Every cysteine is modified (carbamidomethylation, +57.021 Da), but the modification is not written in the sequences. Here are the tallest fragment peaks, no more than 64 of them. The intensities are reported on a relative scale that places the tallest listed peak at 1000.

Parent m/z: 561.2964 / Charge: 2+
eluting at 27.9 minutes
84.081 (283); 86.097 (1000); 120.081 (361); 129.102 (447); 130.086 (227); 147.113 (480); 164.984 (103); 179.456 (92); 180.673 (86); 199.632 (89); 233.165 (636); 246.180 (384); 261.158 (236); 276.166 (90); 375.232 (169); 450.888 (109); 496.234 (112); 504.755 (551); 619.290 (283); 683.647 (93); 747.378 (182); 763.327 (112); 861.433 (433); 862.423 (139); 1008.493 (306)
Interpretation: IFNKEDEVK (confidence 99%)
Modified residues: none
Error: +1.6 ppm
Share of listed intensity explained: 85%
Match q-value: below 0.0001
Source protein: Iron-siderophore ABC transporter (Binding lipoprotein) (BATR1942_20615, A0ABM5M4E2)
Protein's organism: Bacillus atrophaeus
Fragment annotation: K-NH3 immonium = 84.081 | L/I immonium = 86.097 | F immonium = 120.081 | y1-H2O = 129.102 | y1-NH3 = 130.086 | y1 = 147.113 | a2 = 233.165 | y2 = 246.180 | b2 = 261.158 | y8-NH3++ = 496.234 | y8++ = 504.755 | y5 = 619.290 | b6 = 747.378 | y7 = 861.433 | y8 = 1008.493

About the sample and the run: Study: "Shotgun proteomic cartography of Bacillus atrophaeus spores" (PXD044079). Sampled organism(s): Bacillus atrophaeus ATCC 9372. The sample was digested using trypsin. The peptides were measured on Q Exactive HF.